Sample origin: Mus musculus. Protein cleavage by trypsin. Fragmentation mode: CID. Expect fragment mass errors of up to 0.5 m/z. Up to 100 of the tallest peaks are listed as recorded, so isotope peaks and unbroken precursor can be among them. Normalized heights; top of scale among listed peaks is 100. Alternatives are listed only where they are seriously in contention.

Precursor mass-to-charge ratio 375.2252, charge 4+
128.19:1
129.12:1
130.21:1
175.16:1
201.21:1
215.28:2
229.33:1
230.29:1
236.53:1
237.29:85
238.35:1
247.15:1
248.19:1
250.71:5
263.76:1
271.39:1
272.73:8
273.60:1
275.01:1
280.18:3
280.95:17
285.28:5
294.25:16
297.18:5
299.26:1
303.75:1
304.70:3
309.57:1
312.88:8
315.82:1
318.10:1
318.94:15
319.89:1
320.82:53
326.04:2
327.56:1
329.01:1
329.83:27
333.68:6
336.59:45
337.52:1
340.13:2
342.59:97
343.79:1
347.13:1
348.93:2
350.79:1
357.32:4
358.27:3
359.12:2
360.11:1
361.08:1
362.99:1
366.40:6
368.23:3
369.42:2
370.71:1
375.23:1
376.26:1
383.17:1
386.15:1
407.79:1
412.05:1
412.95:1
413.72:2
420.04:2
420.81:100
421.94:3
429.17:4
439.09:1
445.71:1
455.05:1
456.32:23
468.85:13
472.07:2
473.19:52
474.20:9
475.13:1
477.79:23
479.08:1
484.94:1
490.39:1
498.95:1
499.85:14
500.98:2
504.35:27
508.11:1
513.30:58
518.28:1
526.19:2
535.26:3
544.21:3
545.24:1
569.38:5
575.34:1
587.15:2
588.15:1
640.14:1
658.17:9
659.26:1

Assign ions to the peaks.
y6^2: 420.81
y2^2: 237.29
b9^2: 513.30
b5-18^2: 320.82
y2: 473.19
y4^2: 336.59
b5^2: 329.83
b9-18^2: 504.35
y7^2: 456.32
b8^2: 477.79
b4^2: 294.25
y8^2: 499.85
b8-18^2: 468.85
b5: 658.17
y2+i: 474.20
b2: 429.17
y3: 544.21
y9^2: 535.26
b4: 587.15
b5+i: 659.26
y3+i: 545.24
b4+i: 588.15

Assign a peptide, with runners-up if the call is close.
* [+229.1629]-AQASAPAQAPK[+229.1629] (almost certain, 99%)

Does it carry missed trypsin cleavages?
No missed sites.

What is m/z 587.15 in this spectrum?
Assignment for m/z 587.15: b4, i.e. the first 4 residues (AQAS), charge 1+.

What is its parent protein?
Large ribosomal subunit protein eL29 (Rpl29, P47915), residues 135 to 145.